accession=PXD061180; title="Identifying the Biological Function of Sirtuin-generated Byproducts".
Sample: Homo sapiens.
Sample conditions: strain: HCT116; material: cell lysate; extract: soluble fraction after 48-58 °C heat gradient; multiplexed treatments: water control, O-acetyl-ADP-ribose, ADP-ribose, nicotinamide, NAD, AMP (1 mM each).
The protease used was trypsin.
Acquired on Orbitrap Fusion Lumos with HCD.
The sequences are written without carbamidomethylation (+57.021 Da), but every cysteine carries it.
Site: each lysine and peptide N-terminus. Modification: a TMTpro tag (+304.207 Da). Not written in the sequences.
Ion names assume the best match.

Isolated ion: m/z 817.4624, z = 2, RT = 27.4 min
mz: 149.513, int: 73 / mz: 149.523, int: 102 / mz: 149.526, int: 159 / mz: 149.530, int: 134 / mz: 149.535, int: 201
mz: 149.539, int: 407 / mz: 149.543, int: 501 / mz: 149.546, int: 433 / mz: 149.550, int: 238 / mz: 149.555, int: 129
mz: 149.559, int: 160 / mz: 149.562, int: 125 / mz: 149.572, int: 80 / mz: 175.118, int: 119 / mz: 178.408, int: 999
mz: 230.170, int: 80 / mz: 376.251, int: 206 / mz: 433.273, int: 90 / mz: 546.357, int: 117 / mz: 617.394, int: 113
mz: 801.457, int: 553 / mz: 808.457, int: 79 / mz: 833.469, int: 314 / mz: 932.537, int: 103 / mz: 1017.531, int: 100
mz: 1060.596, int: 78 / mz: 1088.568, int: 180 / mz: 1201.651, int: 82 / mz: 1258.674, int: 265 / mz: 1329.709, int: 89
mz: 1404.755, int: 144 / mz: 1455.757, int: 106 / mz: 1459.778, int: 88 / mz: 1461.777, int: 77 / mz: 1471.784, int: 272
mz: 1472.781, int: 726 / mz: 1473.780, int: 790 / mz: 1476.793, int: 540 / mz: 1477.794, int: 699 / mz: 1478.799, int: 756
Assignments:
175.118,y1
376.251,b1
433.273,b2
546.357,b3
617.394,b4
801.457,y7
808.457,parent-H2O^2+
833.469,b6
932.537,b7
1017.531,y9
1060.596,b8
1088.568,y10
1201.651,y11
1258.674,y12
Best hit: AGLATDVQTVAQR, 99%
Mods: only the fixed ones; Monoisotopic mass: 1632.9120 Da; Precursor mass error: -1.1 ppm; Backbone bonds with an ion: 8 of 12; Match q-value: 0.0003; Protein match: Proteasome subunit beta type-3 (PSMB3, P49720); Protein positions: 54-66; Protein's organism: Homo sapiens; Neutral mass: 1632.910 Da